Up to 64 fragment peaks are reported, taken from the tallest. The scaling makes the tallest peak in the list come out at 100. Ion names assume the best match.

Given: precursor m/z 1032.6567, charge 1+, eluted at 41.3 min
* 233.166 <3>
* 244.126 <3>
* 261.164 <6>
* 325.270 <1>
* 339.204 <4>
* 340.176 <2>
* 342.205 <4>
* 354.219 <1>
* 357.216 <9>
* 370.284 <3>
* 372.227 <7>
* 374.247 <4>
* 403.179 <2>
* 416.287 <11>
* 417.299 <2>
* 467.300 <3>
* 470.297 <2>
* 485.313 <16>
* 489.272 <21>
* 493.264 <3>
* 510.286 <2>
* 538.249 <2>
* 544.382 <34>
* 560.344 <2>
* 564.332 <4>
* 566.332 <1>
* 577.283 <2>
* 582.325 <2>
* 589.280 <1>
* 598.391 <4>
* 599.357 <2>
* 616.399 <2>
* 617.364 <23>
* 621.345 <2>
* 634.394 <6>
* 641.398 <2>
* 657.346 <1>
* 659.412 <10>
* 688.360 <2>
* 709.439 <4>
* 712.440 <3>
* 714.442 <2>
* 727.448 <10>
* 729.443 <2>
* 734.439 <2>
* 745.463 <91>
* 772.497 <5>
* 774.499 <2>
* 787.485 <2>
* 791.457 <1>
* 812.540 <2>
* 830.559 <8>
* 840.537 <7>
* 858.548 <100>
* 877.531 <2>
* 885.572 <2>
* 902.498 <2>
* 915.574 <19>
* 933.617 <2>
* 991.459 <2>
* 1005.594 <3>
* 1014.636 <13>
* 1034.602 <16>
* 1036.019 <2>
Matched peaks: y4 at 416.287, y5 at 544.382, y6 at 659.412, y7 at 772.497, y8 at 885.572, b2 at 261.164, b3 at 374.247, b4 at 489.272, b5 at 617.364, b6 at 745.463, b7 at 858.548, b8 at 915.574, y6-H2O at 641.398, b5-H2O at 599.357, b6-H2O at 727.448, b7-H2O at 840.537, a2 at 233.166, a7 at 830.559, parent-H2O at 1014.636, int(DK) at 244.126, int(LLD) at 342.205, int(LDK) at 357.216, int(KKI) at 370.284, int(DKK) at 372.227, int(LLDK) at 470.297, int(LDKK) at 485.313
Putative IDs:
1. FLLDKKIGV 0.99
Modifications: none
Elemental formula: C50H85N11O12
Calculated mass: 1031.6379 Da
Intensity explained: 81%
Bonds covered: 8 of 8
Protein match: T-complex protein 1 subunit beta (CCT2, P78371)
Position in protein: 218-226
Protein's organism: Homo sapiens
Neutral mass: 1031.649 Da
Order not fixed by the main ion series: none

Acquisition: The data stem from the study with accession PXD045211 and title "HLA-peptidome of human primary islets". Sample from Homo sapiens. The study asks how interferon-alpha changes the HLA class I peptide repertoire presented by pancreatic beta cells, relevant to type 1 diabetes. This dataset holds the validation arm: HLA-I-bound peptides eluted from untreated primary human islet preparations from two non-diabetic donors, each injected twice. Protease: none. Instrument of acquisition: timsTOF SCP.